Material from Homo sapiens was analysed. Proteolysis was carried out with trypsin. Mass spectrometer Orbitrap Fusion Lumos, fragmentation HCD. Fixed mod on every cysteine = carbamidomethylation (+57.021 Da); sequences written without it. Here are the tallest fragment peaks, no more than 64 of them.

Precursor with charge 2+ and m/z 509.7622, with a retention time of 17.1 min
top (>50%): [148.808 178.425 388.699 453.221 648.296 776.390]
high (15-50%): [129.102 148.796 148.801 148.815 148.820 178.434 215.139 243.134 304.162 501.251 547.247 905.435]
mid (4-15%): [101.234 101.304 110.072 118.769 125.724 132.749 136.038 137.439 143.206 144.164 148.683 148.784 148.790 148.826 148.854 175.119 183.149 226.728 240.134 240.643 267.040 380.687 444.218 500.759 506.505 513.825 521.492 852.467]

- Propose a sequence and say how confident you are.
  {"IEKTNEER": "almost certain, 99%"}

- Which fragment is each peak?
  y1 175.119, a2 215.139, b2 243.134, y2 304.162, y6++ 388.699, y7-H2O++ 444.218, y7++ 453.221, prec-H2O++ 500.759, prec-NH3++ 501.251, y4 547.247, y5 648.296, y6 776.390, y7 905.435